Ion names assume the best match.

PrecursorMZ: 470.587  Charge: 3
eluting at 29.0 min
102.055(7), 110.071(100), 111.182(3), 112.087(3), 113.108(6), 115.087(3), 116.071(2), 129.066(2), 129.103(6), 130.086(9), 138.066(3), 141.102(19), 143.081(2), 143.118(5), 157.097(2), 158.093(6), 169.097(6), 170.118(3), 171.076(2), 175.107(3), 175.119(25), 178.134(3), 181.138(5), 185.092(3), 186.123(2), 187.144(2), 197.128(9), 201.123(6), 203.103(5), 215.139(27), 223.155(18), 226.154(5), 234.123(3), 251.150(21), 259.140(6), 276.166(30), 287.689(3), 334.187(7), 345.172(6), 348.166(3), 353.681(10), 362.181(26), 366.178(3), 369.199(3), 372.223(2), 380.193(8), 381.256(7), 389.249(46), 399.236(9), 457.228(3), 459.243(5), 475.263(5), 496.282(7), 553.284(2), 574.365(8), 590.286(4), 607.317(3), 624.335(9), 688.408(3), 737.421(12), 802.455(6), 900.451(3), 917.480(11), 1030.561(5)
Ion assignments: {"y1": 175.12, "y2": 276.17, "y3": 389.25, "y4": 574.37, "y4^2+": 287.69, "y5": 688.41, "y6": 802.46, "y7": 917.48, "y7^2+": 459.24, "y8": 1030.56, "b3": 380.19, "y1-17": 158.09, "y2-17": 259.14, "y3-17": 372.22, "y3-18^2+": 186.12, "y7-17": 900.45, "b3-18": 362.18, "b4-18": 475.26, "b5-18": 590.29, "a1": 102.06, "a2": 215.14, "int LH-28": 223.16, "int LH": 251.15, "int HLD": 366.18, "immonium H": 110.07, "immonium R-17": 112.09}
Hits: {"ELHLDNNK[+57.0215]LTR": 0.90}
Modifications: carbamidomethylation on K8
Chemical formula: C59H100N20O20
Calculated mass: 1408.7423 Da
Explained intensity: 66%
Bonds covered: 8 of 10
Source protein: Decorin (DCN, P07585)
Location: 273-283
Organism: Homo sapiens
Observed mass: 1408.739 Da

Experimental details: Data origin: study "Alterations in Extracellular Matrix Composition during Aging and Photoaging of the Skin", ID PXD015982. The analysed material came from Homo sapiens. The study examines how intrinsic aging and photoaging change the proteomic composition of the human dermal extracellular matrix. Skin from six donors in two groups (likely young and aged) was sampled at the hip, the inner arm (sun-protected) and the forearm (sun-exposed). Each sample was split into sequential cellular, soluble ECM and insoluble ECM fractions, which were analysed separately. Recorded for this sample: material: skin, hip. For digestion, trypsin was used. The spectra were recorded on LTQ Orbitrap Velos.